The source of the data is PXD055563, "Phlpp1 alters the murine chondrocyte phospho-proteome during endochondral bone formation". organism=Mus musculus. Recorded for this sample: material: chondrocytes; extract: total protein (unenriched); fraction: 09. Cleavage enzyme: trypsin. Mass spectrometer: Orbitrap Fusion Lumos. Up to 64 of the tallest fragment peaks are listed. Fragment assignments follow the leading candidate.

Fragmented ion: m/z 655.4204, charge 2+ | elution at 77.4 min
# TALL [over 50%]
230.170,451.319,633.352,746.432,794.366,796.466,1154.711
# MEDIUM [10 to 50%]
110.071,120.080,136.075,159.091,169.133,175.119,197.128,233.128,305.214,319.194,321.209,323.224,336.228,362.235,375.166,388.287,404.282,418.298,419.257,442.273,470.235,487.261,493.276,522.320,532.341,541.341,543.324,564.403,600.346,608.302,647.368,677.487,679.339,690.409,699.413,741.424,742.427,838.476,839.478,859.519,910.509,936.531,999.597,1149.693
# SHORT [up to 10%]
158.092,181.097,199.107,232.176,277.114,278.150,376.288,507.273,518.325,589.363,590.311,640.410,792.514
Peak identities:
| m/z | ion |
|---|---|
| 305.214 | cleaved tag |
| 362.235 | b1 |
| 419.257 | b2 |
| 451.319 | y1 |
| 518.325 | b3 |
| 564.403 | y2 |
| 633.352 | b4 |
| 677.487 | y3 |
| 746.432 | b5 |
| 792.514 | y4 |
| 859.519 | b6 |
What it could be: {"(+304.21)-GGVDILK(+304.21)": "99%"}
Mods: a TMTpro tag on the N-terminus and a TMTpro tag on K7
Formula: C47[13C]14H106N10[15N]4O16
Calculated monoisotopic mass: 1308.8262 Da
Mass error: +0.0 ppm
Cleavages seen: 6 of 6
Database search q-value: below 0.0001
Organism: Mus musculus